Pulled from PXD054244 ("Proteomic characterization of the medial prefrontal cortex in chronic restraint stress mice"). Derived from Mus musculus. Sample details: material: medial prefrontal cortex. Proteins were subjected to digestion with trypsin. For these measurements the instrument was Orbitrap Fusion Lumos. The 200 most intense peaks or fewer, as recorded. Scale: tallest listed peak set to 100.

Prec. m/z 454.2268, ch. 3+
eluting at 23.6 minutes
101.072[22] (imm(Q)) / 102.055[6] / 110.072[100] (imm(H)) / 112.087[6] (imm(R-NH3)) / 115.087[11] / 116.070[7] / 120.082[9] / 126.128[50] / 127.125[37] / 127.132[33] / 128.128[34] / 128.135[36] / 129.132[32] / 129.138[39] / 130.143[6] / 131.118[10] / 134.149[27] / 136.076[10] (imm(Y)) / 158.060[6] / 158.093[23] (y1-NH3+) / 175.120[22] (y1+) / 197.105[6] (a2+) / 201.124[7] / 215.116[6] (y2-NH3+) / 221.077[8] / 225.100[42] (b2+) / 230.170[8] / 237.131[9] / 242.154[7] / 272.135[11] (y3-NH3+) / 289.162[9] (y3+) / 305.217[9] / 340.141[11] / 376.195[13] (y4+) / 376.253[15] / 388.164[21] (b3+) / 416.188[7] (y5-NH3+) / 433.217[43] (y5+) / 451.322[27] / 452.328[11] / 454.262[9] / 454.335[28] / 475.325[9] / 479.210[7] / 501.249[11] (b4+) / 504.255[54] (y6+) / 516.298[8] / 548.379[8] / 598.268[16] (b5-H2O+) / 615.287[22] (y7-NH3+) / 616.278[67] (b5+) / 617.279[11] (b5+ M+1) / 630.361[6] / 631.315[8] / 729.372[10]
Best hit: HSYIDLQAGSGGR, 99%
Calculated mass: 1359.6531 Da | Precursor mass error: +4.0 ppm | Share of listed intensity explained: 49% | Protein match: Protein FAM171A2 (Fam171a2, A2A699) | Taxon: Mus musculus | Observed mass: 1359.659 Da